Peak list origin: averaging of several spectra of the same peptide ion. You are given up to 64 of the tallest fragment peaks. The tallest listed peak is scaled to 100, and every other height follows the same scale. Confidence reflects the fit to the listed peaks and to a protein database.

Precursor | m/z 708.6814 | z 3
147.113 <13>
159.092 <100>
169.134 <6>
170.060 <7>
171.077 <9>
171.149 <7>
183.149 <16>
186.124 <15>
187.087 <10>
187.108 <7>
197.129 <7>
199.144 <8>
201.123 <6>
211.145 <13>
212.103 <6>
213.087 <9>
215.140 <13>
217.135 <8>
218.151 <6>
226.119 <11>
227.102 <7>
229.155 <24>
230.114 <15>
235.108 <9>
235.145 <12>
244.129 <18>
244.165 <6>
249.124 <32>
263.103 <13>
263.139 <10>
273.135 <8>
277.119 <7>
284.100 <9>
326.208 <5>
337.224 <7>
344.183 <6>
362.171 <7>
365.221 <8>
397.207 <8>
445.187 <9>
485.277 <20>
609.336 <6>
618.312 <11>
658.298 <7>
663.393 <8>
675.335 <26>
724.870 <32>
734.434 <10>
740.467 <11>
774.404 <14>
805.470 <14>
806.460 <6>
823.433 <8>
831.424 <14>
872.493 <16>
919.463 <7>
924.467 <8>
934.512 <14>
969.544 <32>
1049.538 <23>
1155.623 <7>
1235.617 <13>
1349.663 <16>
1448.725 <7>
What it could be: {"EFWNVVNWDEAAARFAAK": "high"}
PTMs: none | Monoisotopic mass: 2123.0225 Da | Intensity explained: 50% | Bonds covered: 13 of 17 | Organism: Escherichia coli
Peak assignments:
- y1, 147.113
- y2, 218.151
- y6, 663.393
- y7, 734.434
- y8, 805.470
- y9, 934.512
- y10, 1049.538
- y11, 1235.617
- y11^2, 618.312
- y12, 1349.663
- y12^2, 675.335
- y13, 1448.725
- y13^2, 724.870
- y14^2, 774.404
- y15^2, 831.424
- y16^2, 924.467
- b2, 277.119
- y2-NH3, 201.123
- b3-H2O, 445.187
- b5-H2O, 658.298
- a2, 249.124
- internal VV-CO, 171.149
- internal VV, 199.144
- immonium W, 159.092
- y8 13C, 806.460

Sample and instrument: Organism: Escherichia coli. Which fragmentation method? HCD.